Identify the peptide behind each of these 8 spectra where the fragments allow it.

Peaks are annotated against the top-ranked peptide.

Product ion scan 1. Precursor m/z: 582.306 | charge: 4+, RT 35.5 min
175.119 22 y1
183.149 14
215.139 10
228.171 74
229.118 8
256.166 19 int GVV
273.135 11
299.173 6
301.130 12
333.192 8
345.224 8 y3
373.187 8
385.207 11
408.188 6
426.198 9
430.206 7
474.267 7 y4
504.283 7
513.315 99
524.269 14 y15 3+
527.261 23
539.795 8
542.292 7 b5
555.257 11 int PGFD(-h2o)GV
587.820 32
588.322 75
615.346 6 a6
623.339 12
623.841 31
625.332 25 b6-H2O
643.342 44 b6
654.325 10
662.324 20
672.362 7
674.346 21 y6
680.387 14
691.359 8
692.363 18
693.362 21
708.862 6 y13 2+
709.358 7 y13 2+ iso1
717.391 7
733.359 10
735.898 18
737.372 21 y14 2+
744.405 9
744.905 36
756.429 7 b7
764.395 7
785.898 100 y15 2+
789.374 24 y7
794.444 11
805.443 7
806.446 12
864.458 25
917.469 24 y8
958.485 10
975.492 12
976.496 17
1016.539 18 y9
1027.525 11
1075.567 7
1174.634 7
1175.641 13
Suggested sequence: KAEVNTIPGFD(-h2o)GVVKDAEEAVR [strong, 85%]
Neutral mass: 2325.195 Da
Order not fixed by the main ion series: K1-N5, F10-V13, A17-E18, A20-V21

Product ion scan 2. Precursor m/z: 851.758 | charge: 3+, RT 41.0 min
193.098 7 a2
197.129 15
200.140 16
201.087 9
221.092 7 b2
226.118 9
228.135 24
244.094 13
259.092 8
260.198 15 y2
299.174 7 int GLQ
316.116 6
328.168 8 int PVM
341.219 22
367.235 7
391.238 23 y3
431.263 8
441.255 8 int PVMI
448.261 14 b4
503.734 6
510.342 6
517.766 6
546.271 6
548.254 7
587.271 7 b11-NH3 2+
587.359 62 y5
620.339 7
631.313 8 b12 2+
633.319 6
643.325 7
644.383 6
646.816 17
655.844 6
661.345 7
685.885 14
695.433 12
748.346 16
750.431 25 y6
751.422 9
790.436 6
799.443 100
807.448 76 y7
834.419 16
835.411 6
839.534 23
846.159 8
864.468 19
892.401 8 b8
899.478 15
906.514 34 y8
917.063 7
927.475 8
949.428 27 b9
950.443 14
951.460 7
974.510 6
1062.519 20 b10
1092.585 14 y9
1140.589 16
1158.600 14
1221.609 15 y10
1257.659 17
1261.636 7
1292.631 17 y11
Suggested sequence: GYVKDVDDGLQAAEE(cam)VGYPVMIK [moderate, 70%]
Neutral mass: 2552.252 Da

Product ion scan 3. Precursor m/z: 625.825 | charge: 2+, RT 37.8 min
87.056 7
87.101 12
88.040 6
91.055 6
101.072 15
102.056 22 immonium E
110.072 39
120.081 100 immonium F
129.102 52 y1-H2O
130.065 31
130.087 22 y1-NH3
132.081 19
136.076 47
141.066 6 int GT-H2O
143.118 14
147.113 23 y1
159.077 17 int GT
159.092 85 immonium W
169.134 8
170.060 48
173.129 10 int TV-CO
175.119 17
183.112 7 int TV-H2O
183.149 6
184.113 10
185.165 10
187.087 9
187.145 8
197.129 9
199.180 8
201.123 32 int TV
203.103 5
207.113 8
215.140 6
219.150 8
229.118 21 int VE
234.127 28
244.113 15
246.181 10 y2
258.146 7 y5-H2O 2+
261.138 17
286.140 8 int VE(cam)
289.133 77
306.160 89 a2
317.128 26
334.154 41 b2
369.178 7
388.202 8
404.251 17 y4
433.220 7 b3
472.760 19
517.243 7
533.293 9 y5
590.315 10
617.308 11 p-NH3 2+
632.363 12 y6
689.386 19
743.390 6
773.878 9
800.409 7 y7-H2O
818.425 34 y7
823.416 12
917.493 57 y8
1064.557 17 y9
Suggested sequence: WFVE(cam)VEGTVK [weak, 40%]; alternatively WFVEVE(cam)GTVK [very weak, 35%]
Too few site-determining ions to place the modification firmly.
Neutral mass: 1249.635 Da

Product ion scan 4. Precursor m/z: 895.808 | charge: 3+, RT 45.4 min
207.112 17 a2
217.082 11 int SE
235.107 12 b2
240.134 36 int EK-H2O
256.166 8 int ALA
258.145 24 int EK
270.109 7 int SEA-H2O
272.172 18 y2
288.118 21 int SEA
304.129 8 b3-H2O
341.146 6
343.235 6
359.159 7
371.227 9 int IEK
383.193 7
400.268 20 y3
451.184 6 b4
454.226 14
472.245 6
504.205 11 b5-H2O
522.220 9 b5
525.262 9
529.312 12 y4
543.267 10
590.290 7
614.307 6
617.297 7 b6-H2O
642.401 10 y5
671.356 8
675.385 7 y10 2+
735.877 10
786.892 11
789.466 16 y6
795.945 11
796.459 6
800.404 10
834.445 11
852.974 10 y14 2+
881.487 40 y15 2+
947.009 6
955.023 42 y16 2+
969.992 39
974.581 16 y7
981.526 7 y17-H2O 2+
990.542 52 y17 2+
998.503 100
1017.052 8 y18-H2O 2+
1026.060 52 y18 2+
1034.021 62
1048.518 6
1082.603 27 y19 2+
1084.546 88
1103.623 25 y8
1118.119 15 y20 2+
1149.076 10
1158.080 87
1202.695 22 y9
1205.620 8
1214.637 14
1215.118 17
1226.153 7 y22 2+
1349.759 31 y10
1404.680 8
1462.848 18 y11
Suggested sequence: AYSEALAAFGNGALFVEK(cam)FIEKPR [strong, 85%]
Neutral mass: 2684.402 Da
Order not fixed by the main ion series: A1-Y2, S3-E4, N11-A13, P23-R24

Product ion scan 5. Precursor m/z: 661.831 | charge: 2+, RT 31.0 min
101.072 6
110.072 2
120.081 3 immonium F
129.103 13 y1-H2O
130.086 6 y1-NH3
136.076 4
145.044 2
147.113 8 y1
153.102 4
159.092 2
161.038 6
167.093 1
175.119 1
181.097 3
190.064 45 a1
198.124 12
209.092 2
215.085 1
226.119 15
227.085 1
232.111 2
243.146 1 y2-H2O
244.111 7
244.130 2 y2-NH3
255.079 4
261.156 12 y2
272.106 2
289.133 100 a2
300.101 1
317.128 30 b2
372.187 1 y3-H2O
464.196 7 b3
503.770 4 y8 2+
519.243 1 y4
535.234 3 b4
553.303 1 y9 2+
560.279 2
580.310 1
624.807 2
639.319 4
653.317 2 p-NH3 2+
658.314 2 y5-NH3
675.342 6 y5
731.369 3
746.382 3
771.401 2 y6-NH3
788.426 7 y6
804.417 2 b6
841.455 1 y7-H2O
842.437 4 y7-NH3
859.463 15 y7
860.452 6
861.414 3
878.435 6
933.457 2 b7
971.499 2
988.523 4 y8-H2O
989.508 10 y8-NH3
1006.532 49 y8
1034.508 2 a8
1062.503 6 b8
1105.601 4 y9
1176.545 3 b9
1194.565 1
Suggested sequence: (cam)-C(cam)VFALREENK [strong, 90%]
Neutral mass: 1321.647 Da
Order not fixed by the main ion series: none

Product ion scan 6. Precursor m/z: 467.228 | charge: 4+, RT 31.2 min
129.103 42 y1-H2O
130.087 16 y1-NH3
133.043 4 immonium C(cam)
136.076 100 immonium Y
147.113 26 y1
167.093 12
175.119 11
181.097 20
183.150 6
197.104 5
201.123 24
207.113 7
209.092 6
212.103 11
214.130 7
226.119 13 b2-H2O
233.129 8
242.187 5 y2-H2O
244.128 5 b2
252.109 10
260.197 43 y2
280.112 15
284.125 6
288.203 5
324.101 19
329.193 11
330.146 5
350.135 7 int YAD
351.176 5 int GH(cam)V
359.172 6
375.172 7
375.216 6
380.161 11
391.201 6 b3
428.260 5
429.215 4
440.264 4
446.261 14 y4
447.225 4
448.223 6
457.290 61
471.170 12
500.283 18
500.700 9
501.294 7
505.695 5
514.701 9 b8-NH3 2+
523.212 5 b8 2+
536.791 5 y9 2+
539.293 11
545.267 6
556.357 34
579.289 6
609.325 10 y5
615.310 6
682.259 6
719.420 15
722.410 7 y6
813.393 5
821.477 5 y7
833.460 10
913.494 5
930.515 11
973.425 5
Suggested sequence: DKFNEC(cam)GH(cam)VLYADIK [weak, 55%]; alternatively (cam)-DKFNEC(cam)GHVLYADIK [very weak, 15%]
Too few site-determining ions to place the modification firmly.
Neutral mass: 1864.883 Da

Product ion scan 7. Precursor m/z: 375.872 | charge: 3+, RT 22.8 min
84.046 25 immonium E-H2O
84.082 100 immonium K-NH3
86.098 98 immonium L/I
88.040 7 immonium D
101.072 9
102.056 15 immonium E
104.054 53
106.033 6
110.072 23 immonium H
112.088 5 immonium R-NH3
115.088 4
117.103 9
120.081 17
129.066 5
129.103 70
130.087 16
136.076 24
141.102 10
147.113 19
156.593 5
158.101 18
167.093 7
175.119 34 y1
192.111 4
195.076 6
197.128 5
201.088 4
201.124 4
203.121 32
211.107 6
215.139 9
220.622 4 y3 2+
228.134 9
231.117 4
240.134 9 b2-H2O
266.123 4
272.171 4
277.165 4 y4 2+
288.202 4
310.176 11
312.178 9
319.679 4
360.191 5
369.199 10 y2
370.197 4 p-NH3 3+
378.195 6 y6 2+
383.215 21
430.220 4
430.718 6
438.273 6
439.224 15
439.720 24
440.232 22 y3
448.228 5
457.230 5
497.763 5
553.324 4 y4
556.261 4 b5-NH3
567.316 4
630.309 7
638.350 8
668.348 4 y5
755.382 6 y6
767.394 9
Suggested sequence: KELSDIAH(cam)R [moderate, 65%]
Neutral mass: 1124.594 Da

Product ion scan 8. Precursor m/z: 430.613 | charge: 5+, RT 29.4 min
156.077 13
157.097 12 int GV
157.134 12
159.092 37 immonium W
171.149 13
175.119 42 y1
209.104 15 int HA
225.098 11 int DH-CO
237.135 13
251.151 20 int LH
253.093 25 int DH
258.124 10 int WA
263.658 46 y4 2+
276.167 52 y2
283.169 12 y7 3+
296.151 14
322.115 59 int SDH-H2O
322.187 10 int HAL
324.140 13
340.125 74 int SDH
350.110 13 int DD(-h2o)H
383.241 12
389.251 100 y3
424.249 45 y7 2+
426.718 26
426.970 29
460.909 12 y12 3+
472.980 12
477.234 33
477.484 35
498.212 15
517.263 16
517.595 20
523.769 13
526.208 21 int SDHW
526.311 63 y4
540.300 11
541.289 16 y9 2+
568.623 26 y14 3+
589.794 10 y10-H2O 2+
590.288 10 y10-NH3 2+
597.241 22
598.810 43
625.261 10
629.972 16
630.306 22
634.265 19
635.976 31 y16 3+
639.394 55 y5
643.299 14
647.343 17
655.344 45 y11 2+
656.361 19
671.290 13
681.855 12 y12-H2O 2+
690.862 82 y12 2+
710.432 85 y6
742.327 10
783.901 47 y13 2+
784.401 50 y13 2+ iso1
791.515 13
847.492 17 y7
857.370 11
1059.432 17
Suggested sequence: SGVSDHWALDD(-h2o)HHALHLTR [moderate, 80%]; alternatively SGVSDHWALD(-h2o)DHHALHLTR [very weak, 5%]
Too few site-determining ions to place the modification firmly.
Neutral mass: 2148.029 Da

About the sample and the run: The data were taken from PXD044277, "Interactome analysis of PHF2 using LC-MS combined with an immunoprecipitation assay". Source organism: Homo sapiens. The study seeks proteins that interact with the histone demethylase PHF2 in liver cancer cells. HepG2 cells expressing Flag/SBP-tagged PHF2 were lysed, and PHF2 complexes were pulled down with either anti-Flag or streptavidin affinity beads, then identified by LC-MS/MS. Sample conditions: strain: HepG2; material: cells; genotype: overexpression of Flag/SBP-tagged PHF2; extract: streptavidin affinity pull-down; treatment: bait: Flag/SBP-PHF2. Proteins were proteolysed with trypsin. The peptide ions were fragmented by HCD; the mass spectrometer was Q Exactive.